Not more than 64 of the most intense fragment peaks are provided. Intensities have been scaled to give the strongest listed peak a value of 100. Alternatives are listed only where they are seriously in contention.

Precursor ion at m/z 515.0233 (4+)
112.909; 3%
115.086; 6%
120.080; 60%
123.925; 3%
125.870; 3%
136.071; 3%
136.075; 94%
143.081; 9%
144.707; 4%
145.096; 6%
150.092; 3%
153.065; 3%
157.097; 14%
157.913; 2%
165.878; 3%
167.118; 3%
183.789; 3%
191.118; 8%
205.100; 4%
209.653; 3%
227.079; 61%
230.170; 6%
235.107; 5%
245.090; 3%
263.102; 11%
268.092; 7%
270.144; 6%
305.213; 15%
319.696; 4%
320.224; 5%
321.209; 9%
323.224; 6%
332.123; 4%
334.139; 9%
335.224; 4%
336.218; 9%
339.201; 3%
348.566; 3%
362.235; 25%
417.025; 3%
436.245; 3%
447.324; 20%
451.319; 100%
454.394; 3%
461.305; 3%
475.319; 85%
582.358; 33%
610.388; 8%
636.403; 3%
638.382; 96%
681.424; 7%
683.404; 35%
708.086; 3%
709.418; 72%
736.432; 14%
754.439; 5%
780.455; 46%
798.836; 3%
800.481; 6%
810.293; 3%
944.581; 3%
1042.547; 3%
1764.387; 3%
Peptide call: (tmtpro)-GLYAAFDC(cam)TATMK(tmtpro)
Confidence: 99%
Alternatives: -
Modifications: a TMTpro tag on the N-terminus, carbamidomethylation on C8 and a TMTpro tag on K13
Chemical formula: C79[13C]14H147N17[15N]4O26S2
Monoisotopic mass: 2056.0619 Da
Error: +1.1 ppm
Intensity explained: 76%
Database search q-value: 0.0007
Protein: Pyruvate carboxylase, mitochondrial (Pc, P52873)
Location: 843-855
Taxon: Rattus norvegicus
Neutral mass: 2056.064 Da
Ions assigned: 451.319 -> y1 | 582.358 -> y2 | 683.404 -> y3 | 754.439 -> y4 | 362.235 -> b1 | 475.319 -> b2 | 638.382 -> b3 | 709.418 -> b4 | 780.455 -> b5 | 1042.547 -> b7 | 736.432 -> y4-H2O | 447.324 -> a2 | 610.388 -> a3 | 681.424 -> a4 | 115.086 -> AA-CO internal | 143.081 -> AA internal | 235.107 -> YA internal | 263.102 -> FD internal | 334.139 -> AFD internal | 120.080 -> immonium F | 136.075 -> immonium Y | 305.213 -> tag ion

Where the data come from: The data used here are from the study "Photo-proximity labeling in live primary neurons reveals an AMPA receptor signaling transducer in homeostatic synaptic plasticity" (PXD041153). Species: Rattus norvegicus. Digestion protease: trypsin. Instrument: Orbitrap Exploris 480. Charge deconvolution was applied to those fragments whose charge was readable.